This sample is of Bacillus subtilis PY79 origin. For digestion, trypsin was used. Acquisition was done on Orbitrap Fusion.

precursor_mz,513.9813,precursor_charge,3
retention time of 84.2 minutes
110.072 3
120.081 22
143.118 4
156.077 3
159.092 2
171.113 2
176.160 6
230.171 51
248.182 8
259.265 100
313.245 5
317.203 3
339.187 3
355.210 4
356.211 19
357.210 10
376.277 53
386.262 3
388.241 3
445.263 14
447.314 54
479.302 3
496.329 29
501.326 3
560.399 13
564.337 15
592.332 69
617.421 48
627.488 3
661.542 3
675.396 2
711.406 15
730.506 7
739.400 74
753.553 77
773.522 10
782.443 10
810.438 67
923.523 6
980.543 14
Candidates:
1. [TMT6plex]-SAGFFALGLAK[TMT6plex] - high, 99%
Molecular formula: C68[13C]8H120N14[15N]2O17 | Calculated mass: 1538.9226 Da | Precursor error: -0.4 ppm | Bonds covered: 10 of 10 | Protein's organism: Bacillus subtilis | Precursor neutral mass: 1538.922 Da
Matched peaks: 120.081 -> immonium F; 143.118 -> internal LG-CO; 171.113 -> internal LG; 230.171 -> intact tag; 317.203 -> b1; 376.277 -> y1; 388.241 -> b2; 445.263 -> b3; 447.314 -> y2; 560.399 -> y3; 564.337 -> a4; 592.332 -> b4; 617.421 -> y4; 711.406 -> a5; 730.506 -> y5; 739.400 -> b5; 782.443 -> a6; 810.438 -> b6; 923.523 -> b7; 980.543 -> b8